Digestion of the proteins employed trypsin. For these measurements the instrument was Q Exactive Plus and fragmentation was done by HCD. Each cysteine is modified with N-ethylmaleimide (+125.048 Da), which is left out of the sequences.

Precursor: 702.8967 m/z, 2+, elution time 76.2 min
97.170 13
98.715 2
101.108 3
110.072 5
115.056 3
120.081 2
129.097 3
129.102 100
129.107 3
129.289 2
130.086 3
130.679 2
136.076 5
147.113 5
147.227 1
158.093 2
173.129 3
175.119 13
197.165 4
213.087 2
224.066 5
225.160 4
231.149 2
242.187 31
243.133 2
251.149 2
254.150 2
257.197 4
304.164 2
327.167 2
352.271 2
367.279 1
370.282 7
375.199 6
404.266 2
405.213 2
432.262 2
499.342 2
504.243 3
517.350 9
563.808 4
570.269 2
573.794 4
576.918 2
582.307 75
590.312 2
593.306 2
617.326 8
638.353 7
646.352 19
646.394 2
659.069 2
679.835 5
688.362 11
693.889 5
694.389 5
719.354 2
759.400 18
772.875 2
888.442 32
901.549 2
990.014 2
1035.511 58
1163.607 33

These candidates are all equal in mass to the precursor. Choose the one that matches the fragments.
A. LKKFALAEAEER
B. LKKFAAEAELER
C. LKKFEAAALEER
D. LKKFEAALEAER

D - LKKFEAALEAER.

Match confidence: high, 99%
Peak labels:
* 101.108 = Imm-K
* 120.081 = Imm-F
* 158.093 = y1-NH3
* 175.119 = y1
* 225.160 = b2-NH3
* 242.187 = b2
* 243.133 = LE internal
* 257.197 = KK internal
* 304.164 = y2
* 352.271 = b3-H2O
* 370.282 = b3
* 375.199 = y3
* 404.266 = KKF internal
* 405.213 = KFE internal
* 499.342 = b4-H2O
* 504.243 = y4
* 517.350 = b4
* 573.794 = y10-NH3^2
* 582.307 = y10^2
* 617.326 = y5
* 646.352 = y11^2
* 646.394 = b5
* 688.362 = y6
* 693.889 = precursor-H2O^2
* 694.389 = precursor-NH3^2
* 759.400 = y7
* 888.442 = y8
* 901.549 = b8
* 1035.511 = y9
* 1163.607 = y10